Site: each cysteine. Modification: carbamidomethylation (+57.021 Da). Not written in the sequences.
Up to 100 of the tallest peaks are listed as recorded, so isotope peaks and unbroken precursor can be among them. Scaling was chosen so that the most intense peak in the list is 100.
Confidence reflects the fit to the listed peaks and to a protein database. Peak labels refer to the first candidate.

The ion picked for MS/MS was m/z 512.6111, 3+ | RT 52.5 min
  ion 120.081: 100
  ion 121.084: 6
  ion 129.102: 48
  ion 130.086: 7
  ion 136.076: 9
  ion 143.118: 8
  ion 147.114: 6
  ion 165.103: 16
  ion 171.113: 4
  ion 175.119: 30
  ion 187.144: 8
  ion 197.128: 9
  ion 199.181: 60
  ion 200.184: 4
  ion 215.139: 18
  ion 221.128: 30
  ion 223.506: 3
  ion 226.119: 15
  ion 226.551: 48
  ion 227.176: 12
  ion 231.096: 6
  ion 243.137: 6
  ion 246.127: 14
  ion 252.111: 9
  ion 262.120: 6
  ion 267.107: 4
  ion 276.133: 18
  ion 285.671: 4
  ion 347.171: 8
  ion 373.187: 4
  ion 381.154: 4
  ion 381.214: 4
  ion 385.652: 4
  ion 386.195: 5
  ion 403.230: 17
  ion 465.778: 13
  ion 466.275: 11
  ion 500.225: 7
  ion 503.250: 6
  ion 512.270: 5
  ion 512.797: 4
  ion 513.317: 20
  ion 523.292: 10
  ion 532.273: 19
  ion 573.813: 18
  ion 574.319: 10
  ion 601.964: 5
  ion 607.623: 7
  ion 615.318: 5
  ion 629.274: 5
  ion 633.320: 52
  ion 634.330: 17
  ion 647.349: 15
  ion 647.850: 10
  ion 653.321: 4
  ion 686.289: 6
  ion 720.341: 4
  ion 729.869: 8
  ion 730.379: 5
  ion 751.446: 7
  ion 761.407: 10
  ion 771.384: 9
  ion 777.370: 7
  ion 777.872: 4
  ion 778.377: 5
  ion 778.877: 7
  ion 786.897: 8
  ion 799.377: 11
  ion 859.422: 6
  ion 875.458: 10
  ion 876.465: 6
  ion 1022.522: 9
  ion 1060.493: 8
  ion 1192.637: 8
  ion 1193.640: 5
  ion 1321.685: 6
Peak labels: 175.12 y(1) +R, 465.78 y(9)(2+), 523.29 y(10)(2+) +D, 573.81 y(11)(2+) +T, 647.35 y(12)(2+) +F, 243.14 b(2) +EL, 215.14 a(2), 120.08 immonium F, 121.08 immonium F isotope, 574.32 y(11)(2+) isotope, 647.85 y(12)(2+) isotope
Candidate peptides:
1. ELFTDSGAGTLIRR	90%
PTMs: none; Molecular formula: C66H110N20O22; Monoisotopic mass: 1534.8104 Da; Matched intensity: 25%; Cleavages seen: 5 of 13; Observed mass: 1534.811 Da; Order taken from the database: E1-L2, S6-R13

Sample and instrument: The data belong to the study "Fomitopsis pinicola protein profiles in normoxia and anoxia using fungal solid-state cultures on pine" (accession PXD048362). Organism of origin: Fomitopsis pinicola. The proteins were cleaved with trypsin. Acquired on Orbitrap Exploris 480.